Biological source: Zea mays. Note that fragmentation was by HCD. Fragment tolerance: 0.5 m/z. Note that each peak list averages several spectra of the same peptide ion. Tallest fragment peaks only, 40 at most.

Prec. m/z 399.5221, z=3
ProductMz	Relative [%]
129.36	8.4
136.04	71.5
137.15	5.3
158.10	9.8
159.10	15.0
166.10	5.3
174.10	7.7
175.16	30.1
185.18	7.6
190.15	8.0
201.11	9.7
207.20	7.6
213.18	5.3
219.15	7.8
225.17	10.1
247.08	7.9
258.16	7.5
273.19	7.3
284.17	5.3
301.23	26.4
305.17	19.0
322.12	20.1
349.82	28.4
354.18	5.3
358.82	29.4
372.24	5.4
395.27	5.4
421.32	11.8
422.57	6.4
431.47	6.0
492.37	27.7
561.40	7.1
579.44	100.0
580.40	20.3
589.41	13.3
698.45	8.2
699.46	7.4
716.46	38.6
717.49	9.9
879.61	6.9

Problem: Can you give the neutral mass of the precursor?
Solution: 1195.544 Da, the result of (m/z minus 1.00728) times 3.

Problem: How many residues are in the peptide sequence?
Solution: It has 10 residues.

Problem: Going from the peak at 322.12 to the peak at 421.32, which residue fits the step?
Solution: Taking the difference yields 99.20, in agreement with valine (V), residue mass 99.07.

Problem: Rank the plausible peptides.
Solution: MDAYHSAVFR
Estimated confidence: 0.99

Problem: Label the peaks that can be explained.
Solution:
136.04,Y immonium
158.10,y1-NH3+
175.16,y1+
219.15,a2+
247.08,b2+
305.17,y2-NH3+
322.12,y2+
358.82,y6++
421.32,y3+
431.47,y7-H2O++
492.37,y4+
561.40,y5-H2O+
579.44,y5+
580.40,y5+ iso1
698.45,y6-H2O+
716.46,y6+
717.49,y6+ iso1
879.61,y7+

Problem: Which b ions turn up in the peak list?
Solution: b2.

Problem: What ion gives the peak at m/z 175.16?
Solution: The identity of the m/z 175.16 peak is y1+: the last residue (R), charge 1+.

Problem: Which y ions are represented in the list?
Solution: y1, y2, y3, y4, y5, y6 and y7.